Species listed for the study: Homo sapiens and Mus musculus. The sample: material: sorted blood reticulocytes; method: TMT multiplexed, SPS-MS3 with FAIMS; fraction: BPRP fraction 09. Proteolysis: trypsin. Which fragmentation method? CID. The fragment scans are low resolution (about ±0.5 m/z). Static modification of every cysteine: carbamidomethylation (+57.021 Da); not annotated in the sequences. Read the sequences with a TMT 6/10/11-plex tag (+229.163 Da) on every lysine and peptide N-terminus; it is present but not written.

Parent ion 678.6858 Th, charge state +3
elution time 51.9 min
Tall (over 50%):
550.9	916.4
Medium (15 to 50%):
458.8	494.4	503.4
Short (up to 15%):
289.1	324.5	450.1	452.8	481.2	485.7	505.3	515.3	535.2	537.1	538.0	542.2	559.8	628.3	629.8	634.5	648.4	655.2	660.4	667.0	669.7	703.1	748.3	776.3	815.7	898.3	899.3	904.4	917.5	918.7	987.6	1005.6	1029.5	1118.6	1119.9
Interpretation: FSALQQTLPAENTDNR 99%
PTMs: only the fixed ones | Molecular formula: C84[13C]4H141N24[15N]O30 | Calculated monoisotopic mass: 2033.0381 Da | Mass error: -1.2 ppm | Matched intensity: 78% | Bonds covered: 6 of 15 | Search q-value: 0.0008 | Taxon: Mus musculus | Neutral mass: 2033.036 Da
Fragment assignments:
* 458.8 = y8^2+
* 503.4 = b7^2+
* 515.3 = y9^2+
* 550.9 = b8-H2O^2+
* 559.8 = b8^2+
* 648.4 = b4
* 748.3 = y6
* 776.3 = b5
* 898.3 = y8-H2O
* 899.3 = y8-NH3
* 904.4 = b6
* 916.4 = y8
* 917.5 = y8 iso1
* 987.6 = b7-H2O
* 1005.6 = b7
* 1029.5 = y9
* 1118.6 = b8